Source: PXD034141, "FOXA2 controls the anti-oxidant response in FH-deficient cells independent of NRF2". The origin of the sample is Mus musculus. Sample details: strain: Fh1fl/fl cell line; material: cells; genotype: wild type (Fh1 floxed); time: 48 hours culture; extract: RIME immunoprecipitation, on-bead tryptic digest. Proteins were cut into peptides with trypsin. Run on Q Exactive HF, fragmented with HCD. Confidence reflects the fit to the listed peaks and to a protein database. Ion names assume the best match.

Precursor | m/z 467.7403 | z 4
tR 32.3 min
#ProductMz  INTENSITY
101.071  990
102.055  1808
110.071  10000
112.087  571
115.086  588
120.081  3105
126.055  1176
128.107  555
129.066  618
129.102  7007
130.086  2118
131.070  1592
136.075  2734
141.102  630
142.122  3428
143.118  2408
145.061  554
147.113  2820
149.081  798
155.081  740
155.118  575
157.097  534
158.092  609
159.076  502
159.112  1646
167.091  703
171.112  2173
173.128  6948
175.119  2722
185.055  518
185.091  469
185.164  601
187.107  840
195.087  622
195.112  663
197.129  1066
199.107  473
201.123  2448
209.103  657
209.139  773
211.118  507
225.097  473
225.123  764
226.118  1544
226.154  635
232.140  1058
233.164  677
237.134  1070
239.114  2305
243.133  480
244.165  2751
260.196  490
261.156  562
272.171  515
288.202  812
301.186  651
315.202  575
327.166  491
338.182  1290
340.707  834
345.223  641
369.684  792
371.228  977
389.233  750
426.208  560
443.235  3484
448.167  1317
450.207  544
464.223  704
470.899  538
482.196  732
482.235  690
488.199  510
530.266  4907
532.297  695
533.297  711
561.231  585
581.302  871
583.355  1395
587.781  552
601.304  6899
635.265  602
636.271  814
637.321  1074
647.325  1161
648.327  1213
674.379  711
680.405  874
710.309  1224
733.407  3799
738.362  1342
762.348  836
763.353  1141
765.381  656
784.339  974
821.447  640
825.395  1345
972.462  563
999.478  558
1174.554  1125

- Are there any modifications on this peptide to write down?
  No reportable modification.

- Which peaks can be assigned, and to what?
  110.07: immonium H | 112.09: immonium R-NH3 | 120.08: immonium F | 143.12: a2 | 158.09: y1-NH3 | 171.11: b2 | 175.12: y1 | 338.18: internal VTH | 369.68: y7^2+ | 426.21: y4-NH3 | 443.24: y4 | 470.90: y13^3+ | 530.27: y5 | 587.78: y11^2+ | 601.30: y6 | 637.32: y12^2+ | 738.36: y7 | 825.40: y8 | 972.46: y9 | 1174.55: y11

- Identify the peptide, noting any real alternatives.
  - LGSVTHVTTFSHASPGNR, 99%